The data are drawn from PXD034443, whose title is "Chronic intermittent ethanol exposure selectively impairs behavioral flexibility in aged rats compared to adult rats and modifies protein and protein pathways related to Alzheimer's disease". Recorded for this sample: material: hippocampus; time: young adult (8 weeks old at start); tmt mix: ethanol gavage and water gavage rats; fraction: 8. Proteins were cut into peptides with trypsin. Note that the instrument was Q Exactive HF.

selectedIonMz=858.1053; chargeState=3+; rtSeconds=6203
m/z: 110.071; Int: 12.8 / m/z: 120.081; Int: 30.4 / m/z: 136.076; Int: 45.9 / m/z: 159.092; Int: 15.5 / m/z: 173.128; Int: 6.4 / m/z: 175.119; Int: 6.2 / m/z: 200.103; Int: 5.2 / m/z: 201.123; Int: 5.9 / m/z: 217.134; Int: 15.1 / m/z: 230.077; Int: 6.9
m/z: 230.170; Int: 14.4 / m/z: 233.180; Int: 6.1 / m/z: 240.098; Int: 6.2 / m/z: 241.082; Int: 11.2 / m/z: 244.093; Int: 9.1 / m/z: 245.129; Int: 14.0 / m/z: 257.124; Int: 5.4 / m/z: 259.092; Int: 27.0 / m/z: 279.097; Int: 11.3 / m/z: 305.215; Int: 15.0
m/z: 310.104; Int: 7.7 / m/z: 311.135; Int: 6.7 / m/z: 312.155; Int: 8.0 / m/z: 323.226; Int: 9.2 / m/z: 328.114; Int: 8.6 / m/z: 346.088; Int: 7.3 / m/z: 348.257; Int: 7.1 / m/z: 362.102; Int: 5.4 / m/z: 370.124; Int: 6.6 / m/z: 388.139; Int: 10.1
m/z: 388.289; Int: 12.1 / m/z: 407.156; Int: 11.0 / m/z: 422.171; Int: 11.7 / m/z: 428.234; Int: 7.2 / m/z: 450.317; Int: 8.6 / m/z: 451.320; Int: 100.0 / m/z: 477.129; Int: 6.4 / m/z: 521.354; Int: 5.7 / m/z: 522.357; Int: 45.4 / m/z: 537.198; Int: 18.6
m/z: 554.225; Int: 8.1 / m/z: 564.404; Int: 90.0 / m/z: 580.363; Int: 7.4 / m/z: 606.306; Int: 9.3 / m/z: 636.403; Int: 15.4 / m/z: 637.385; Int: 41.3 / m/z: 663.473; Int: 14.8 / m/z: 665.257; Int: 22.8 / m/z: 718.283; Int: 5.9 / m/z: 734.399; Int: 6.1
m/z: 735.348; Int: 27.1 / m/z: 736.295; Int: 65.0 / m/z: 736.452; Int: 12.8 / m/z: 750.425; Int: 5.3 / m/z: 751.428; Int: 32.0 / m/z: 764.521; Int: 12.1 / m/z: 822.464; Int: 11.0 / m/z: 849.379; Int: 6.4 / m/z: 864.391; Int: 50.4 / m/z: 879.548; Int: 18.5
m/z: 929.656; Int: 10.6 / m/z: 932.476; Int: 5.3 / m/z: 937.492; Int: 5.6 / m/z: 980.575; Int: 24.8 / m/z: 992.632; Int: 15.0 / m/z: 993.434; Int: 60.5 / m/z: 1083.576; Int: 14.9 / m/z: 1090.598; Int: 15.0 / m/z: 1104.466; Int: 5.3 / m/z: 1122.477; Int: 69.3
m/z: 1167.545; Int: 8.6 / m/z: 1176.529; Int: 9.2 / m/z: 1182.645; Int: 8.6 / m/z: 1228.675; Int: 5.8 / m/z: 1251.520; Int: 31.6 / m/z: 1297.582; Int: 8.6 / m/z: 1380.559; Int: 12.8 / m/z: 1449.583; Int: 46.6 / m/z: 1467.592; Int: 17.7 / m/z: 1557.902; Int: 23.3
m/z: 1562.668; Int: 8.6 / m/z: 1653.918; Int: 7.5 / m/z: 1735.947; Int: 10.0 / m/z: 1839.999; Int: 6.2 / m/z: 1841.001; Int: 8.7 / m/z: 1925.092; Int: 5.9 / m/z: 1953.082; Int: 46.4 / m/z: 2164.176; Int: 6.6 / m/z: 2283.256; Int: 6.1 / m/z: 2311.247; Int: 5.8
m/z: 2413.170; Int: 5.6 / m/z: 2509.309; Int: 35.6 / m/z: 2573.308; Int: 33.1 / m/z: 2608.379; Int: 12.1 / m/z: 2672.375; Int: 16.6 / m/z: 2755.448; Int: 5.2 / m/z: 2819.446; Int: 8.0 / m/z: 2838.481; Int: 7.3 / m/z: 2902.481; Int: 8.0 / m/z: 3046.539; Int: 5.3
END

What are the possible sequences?
* (tmtpro)-GDEEEEEEESILDTVLK(tmtpro), very high, 99%

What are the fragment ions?
305.215 = tag ion, 451.320 = y1+, 564.404 = y2+, 606.306 = b3+, 663.473 = y3+, 735.348 = b4+, 764.521 = y4+, 864.391 = b5+, 879.548 = y5+, 992.632 = y6+, 993.434 = b6+, 1104.466 = b7-H2O+, 1122.477 = b7+, 1251.520 = b8+, 1380.559 = b9+, 1449.583 = b10-H2O+, 1467.592 = b10+, 1562.668 = b11-H2O+

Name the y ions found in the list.
y1, y2, y3, y4, y5 and y6.

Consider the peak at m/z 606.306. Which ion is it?
m/z 606.306 is assigned as b3+, that is, the first 3 residues (GDE), charge 1+.

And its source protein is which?
Complexin-2 (Cplx2, P84087), residues 106 to 122.

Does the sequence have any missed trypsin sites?
None present.